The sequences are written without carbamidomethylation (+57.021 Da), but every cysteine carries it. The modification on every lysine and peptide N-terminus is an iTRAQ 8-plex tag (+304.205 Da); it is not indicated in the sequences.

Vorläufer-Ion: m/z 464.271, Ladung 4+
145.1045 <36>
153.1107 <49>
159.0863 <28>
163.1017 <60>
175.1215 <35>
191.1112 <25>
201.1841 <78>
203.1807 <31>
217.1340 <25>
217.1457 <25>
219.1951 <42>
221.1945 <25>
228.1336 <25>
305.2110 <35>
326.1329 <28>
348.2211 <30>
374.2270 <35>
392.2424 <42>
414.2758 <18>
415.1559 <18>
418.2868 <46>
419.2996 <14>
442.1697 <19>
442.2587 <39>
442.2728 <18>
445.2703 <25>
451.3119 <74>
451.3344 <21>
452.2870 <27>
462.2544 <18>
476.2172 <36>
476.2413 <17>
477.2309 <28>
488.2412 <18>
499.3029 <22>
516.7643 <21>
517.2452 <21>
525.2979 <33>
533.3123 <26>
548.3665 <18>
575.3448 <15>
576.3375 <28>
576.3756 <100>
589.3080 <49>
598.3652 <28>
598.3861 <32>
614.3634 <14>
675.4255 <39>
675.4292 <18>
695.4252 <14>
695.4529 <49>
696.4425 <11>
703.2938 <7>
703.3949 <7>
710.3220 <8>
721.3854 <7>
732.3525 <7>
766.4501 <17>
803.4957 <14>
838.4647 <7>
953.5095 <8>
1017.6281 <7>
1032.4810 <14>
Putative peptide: SAIVQVDAAPFK (prob. 0.98)
Theoretical neutral mass: 1853.0872 Da
Share of listed intensity explained: 25%
Bonds covered: 7 of 11
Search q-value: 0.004
Precursor neutral mass: 1853.055 Da
Residues the ladder does not order: A2-I3, V6-A9
Ions assigned:
m/z 305.2110: cleaved tag
m/z 348.2211: y3++
m/z 392.2424: b1
m/z 445.2703: b2-H2O
m/z 451.3119: y1
m/z 548.3665: a3
m/z 576.3756: b3
m/z 598.3861: y2
m/z 675.4292: b4
m/z 695.4529: y3
m/z 803.4957: b5

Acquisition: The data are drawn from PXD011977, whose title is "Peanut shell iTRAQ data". Origin (species): Arachis hypogaea. Sample conditions: run type: fraction series; material: shell; extract: high-pH reversed-phase peptide fraction; itraq channels: mixed treatment conditions. The proteins had been digested by trypsin. What were the spectra measured on? TripleTOF 5600.